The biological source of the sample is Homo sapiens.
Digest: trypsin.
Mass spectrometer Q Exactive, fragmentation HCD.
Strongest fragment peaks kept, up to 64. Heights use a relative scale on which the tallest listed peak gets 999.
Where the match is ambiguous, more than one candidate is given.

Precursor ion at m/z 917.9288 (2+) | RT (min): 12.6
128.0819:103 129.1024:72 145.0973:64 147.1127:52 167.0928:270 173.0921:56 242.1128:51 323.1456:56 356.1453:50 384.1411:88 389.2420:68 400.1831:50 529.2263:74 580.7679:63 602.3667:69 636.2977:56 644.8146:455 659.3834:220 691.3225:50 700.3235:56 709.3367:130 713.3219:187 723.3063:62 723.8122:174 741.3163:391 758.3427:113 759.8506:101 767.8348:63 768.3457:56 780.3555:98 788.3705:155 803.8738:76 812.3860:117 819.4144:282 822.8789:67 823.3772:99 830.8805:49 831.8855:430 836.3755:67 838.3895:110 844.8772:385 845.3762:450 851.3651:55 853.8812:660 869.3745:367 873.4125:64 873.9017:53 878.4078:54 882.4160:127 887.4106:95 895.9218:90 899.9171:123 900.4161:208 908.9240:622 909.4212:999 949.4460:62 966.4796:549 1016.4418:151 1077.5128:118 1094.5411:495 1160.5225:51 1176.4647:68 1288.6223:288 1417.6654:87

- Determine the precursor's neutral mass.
  That works out to 1833.843 Da: (m/z − 1.00728) × 2.

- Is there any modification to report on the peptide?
  Yes, carbamidomethylation on H7 and carbamidomethylation on C10.

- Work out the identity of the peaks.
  {"147.1127": "y1 +K", "389.2420": "y3 +LE", "602.3667": "y5 +GR", "659.3834": "y6 +G", "819.4144": "y7 +C(cam)", "966.4796": "y8 +F", "1094.5411": "y9 +Q", "1288.6223": "y10 +H(cam)", "644.8146": "y10++", "1417.6654": "y11 +E", "709.3367": "y11++", "788.3705": "y13++ +GT", "831.8855": "y14++ +S", "882.4160": "y15++ +T", "173.0921": "b2 +AT", "741.3163": "b7", "869.3745": "b8 +Q", "1016.4418": "b9 +F", "1176.4647": "b10 +C(cam)", "723.8122": "b13++ +GGR", "780.3555": "b14++ +L", "844.8772": "b15++ +E", "129.1024": "y1-H2O", "1077.5128": "y9-NH3", "636.2977": "y10-NH3++", "822.8789": "y14-H2O++", "823.3772": "y14-NH3++", "873.4125": "y15-H2O++", "873.9017": "y15-NH3++", "242.1128": "b3-H2O", "400.1831": "b5-H2O", "529.2263": "b6-H2O", "723.3063": "b7-H2O", "851.3651": "b8-H2O", "145.0973": "a2", "713.3219": "a7", "908.9240": "precursor-H2O++", "909.4212": "precursor-NH3++", "323.1456": "int H(cam)Q", "845.3762": "b15++ iso1"}

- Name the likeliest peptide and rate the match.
  ATSGTEH(cam)QFC(cam)GGRLEK
Estimated confidence: 90%

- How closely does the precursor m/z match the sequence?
  Using the theoretical m/z of 917.9287, one obtains an error of +0.1 ppm.

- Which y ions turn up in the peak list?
  y1, y3, y5, y6, y7, y8, y9, y10, y11, y13, y14 and y15.